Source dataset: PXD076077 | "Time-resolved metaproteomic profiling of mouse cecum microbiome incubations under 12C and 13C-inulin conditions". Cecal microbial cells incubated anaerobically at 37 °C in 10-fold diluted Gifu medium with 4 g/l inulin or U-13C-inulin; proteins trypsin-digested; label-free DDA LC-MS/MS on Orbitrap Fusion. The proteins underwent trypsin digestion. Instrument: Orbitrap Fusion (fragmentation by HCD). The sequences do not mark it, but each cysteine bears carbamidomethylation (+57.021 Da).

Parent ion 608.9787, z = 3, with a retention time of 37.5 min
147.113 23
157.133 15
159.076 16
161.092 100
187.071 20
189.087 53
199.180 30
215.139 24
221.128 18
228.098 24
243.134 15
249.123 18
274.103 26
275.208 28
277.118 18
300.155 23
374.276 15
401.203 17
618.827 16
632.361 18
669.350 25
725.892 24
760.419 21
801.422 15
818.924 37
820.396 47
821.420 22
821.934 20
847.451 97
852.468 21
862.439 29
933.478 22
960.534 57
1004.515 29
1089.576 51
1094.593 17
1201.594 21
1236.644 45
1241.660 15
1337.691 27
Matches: {"TSGELTFEISQEEVKK": "99%"}
Mods: none | Chemical formula: C79H129N19O30 | Calculated monoisotopic mass: 1823.9153 Da | Error: -0.5 ppm | Backbone bonds with an ion: 13 of 15 | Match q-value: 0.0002 | Precursor neutral mass: 1823.914 Da
Peak assignments:
147.113  y1 +K
275.208  y2 +K
374.276  y3 +V
632.361  y5 +EE
760.419  y6 +Q
847.451  y7 +S
960.534  y8 +I
1089.576  y9 +E
1236.644  y10 +F
618.827  y10^2+
1337.691  y11 +T
669.350  y11^2+
725.892  y12^2+ +L
818.924  y14^2+ +GE
862.439  y15^2+ +S
189.087  b2 +TS
228.098  b3-H2O
161.092  a2
159.076  internal GE-CO
187.071  internal GE
215.139  internal LT
221.128  internal TF-CO
243.134  internal EL
249.123  internal TF
274.103  internal SGE
277.118  internal FE
300.155  internal GEL
401.203  internal GELT